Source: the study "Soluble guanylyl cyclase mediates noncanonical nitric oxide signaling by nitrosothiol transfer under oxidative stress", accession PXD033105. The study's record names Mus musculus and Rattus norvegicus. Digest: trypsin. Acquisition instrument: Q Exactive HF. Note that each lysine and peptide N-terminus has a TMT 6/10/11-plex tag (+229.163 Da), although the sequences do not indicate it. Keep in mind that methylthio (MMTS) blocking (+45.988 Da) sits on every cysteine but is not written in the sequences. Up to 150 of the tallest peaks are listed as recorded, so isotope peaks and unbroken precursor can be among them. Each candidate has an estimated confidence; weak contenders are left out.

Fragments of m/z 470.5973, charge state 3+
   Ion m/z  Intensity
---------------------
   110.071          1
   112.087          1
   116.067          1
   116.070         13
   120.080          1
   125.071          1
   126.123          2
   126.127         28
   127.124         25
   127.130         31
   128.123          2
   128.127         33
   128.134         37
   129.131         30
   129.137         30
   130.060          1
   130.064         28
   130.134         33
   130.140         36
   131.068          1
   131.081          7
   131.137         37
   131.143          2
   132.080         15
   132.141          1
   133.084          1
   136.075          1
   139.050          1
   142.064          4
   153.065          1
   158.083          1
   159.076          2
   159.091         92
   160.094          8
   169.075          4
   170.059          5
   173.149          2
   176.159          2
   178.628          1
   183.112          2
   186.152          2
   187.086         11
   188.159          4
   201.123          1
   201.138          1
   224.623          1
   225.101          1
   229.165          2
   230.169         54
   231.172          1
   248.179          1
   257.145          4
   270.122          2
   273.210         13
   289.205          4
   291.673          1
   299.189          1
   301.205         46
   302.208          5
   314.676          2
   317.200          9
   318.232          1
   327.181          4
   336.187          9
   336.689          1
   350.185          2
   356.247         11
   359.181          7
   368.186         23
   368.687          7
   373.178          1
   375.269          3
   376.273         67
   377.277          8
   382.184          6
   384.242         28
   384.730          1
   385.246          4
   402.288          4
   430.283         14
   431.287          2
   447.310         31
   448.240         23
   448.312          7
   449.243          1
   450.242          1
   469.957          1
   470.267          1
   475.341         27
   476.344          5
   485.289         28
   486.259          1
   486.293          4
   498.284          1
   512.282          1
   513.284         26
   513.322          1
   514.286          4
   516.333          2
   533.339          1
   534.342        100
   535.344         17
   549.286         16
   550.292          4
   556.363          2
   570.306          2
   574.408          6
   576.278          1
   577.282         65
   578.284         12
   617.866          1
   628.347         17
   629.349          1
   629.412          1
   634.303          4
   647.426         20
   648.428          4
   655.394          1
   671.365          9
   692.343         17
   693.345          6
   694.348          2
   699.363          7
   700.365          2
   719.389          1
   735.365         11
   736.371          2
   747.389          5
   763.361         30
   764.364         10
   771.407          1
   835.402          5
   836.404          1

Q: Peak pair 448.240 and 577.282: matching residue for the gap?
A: The residue matching the gap of 129.042 is glutamate (E), residue mass 129.043.

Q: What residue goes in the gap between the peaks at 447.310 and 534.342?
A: The gap is 87.032, which matches serine (S), residue mass 87.032.

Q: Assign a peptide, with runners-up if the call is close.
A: AM(+15.99)EWISAK
Probability correct: 99%
Other candidates: none

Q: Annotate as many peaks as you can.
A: [(534.342, "y3"), (159.091, "imm(W)"), (376.273, "y1"), (577.282, "b3"), (230.169, "tag ion"), (301.205, "b1"), (131.137, "reporter"), (128.134, "reporter"), (130.140, "reporter"), (128.127, "reporter"), (130.134, "reporter"), (447.310, "y2"), (127.130, "reporter"), (129.131, "reporter"), (129.137, "reporter"), (763.361, "b4"), (126.127, "reporter"), (384.242, "b2-CH4SO"), (513.284, "b3-CH4SO"), (127.124, "reporter"), (448.240, "b2"), (647.426, "y4"), (535.344, "y3 iso1"), (549.286, "a3"), (430.283, "y2-NH3"), (273.210, "a1"), (578.284, "b3 iso1"), (735.365, "a4"), (764.364, "b4 iso1"), (160.094, "imm(W) iso1"), (377.277, "y1 iso1"), (699.363, "b4-CH4SO"), (131.081, "int. SA-CO"), (448.312, "y2 iso1"), (302.208, "b1 iso1"), (550.292, "a3 iso1"), (385.246, "b2-CH4SO iso1"), (648.428, "y4 iso1"), (514.286, "b3-CH4SO iso1"), (431.287, "y2-NH3 iso1"), (736.371, "a4 iso1"), (700.365, "b4-CH4SO iso1"), (159.076, "int. SA"), (183.112, "int. IS-H2O"), (516.333, "y3-H2O"), (131.143, "reporter"), (126.123, "reporter"), (128.123, "reporter"), (449.243, "b2 iso1"), (231.172, "tag ion iso1"), (629.412, "y4-H2O"), (201.123, "int. IS"), (132.141, "reporter iso1")]

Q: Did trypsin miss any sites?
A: The peptide contains none.